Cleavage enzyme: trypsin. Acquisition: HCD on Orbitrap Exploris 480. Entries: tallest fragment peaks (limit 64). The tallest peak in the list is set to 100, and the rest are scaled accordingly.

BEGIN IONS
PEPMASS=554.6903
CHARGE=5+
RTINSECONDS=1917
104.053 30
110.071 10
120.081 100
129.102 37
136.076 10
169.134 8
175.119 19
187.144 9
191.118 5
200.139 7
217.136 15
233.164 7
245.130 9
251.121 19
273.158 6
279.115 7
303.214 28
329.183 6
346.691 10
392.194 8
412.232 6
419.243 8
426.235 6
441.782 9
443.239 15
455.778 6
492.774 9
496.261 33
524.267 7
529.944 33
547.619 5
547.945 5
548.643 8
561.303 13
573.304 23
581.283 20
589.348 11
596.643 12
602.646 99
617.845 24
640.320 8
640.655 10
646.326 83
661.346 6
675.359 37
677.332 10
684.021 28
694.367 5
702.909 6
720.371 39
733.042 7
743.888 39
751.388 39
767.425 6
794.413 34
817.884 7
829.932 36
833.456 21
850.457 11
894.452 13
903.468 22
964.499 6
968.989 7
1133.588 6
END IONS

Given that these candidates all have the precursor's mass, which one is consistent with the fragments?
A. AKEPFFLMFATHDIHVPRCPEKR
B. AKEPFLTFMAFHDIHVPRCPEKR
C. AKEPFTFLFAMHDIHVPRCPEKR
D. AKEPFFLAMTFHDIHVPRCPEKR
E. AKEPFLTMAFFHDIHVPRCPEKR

Candidate A: AKEPFFLMFATHDIHVPRCPEKR. b and y ions matched: 26 for A, 16 for B, 16 for C, 21 for D and 16 for E.

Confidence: 99%
Peak identities: y1 = 175.119 | y2 = 303.214 | y7^2+ = 443.239 | y8^2+ = 492.774 | y9^2+ = 561.303 | y10^2+ = 617.845 | y10^3+ = 412.232 | y11^2+ = 675.359 | y12^2+ = 743.888 | y12^3+ = 496.261 | y13^2+ = 794.413 | y13^3+ = 529.944 | y14^2+ = 829.932 | y15^2+ = 903.468 | y15^3+ = 602.646 | y16^2+ = 968.989 | y16^3+ = 646.326 | y17^3+ = 684.021 | y18^3+ = 733.042 | b2 = 200.139 | b3 = 329.183 | b4 = 426.235 | b5 = 573.304 | b6 = 720.371 | b7 = 833.456 | b8 = 964.499 | y15-18^2+ = 894.452 | internal PF = 245.130 | internal MF-28 = 251.121 | internal MF = 279.115 | internal PFF = 392.194 | immonium M = 104.053 | immonium H = 110.071 | immonium F = 120.081